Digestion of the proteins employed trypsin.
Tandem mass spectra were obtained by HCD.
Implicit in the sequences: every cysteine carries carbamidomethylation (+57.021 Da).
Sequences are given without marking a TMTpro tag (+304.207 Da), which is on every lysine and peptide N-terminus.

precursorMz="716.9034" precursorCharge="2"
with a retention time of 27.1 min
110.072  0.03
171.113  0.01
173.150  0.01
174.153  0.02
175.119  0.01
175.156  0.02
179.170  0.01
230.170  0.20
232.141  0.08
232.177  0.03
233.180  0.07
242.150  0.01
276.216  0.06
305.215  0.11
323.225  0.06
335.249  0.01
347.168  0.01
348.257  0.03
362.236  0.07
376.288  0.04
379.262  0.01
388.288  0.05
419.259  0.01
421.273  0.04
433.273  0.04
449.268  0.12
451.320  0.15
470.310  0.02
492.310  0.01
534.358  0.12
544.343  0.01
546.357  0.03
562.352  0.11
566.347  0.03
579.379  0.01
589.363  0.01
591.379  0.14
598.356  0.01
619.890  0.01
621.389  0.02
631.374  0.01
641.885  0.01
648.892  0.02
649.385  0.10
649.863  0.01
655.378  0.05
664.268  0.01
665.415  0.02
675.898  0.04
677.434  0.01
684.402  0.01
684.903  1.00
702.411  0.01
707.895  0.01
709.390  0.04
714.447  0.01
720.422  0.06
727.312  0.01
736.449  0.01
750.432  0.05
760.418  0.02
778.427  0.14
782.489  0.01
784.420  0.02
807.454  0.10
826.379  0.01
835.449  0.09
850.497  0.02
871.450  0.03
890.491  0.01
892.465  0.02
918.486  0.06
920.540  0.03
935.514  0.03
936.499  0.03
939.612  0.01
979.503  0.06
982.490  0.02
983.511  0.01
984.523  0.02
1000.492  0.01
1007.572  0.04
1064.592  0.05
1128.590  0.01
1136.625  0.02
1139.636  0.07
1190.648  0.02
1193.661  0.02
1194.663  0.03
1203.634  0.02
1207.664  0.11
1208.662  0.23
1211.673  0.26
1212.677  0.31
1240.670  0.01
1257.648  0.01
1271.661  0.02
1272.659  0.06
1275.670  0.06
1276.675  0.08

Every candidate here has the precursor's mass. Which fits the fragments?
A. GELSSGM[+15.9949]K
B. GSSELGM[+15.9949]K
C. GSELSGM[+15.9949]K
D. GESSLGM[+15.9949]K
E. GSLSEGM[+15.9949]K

E
Matched b and y ions per candidate: 7 for A, 9 for B, 9 for C, 7 for D and 12 for E.

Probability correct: 99%
Fragment annotation:
- 451.320: y1 +K
- 598.356: y2 +M[+15.9949]
- 655.378: y3 +G
- 784.420: y4 +E
- 871.450: y5 +S
- 362.236: b1 +G
- 449.268: b2 +S
- 562.352: b3 +L
- 649.385: b4 +S
- 778.427: b5 +E
- 835.449: b6 +G
- 982.490: b7 +M[+15.9949]
- 591.379: y3-CH4SO
- 720.422: y4-CH4SO
- 920.540: y6-CH4SO
- 1007.572: y7-CH4SO
- 544.343: b3-H2O
- 631.374: b4-H2O
- 760.418: b5-H2O
- 918.486: b7-CH4SO
- 421.273: a2
- 534.358: a3
- 621.389: a4
- 750.432: a5
- 807.454: a6
- 684.903: p-CH4SO^2+
- 707.895: p-H2O^2+
- 305.215: intact tag